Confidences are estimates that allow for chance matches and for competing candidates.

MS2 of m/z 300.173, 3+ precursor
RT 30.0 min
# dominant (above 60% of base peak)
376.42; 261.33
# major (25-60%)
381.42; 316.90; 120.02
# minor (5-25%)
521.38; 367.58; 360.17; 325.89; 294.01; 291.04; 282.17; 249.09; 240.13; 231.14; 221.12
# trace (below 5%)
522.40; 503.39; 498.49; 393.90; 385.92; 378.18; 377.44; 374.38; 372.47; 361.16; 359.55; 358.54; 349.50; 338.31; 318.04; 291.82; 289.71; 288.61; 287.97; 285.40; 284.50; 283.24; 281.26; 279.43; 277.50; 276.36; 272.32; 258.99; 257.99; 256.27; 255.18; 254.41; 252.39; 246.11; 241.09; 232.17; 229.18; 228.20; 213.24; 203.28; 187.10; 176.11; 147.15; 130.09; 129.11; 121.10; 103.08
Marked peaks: y2 +VK 246.11, y4 +FK 521.38, y4^2 261.33, y5^2 +E 325.89, y6^2 +T 376.42, b2 +FT 249.09, b3 +E 378.18, y5-18^2 316.90, b2-18 231.14, b3-18 360.17, a2 221.12, F immonium 120.02, b3-18 13C 361.16, y4 13C 522.40
Possible peptides:
  FTEFKVK (99%)
PTMs: none
Molecular formula: C44H67N9O11
Calculated monoisotopic mass: 897.4960 Da
Cleavages seen: 4 of 6
Observed mass: 897.497 Da
Order taken from the database: F4-K5, V6-K7

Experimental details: Sample: Magallana gigas. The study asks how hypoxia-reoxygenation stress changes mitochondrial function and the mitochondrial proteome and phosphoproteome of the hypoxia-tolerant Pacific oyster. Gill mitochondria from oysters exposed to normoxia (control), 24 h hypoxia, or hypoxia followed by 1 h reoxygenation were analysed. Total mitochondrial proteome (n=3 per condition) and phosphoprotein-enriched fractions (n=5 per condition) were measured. Sample details: material: gill mitochondria. The enzyme used for digestion was trypsin. Fragmentation mode: CID. Fragment masses are of low resolution, good to about 0.5 m/z.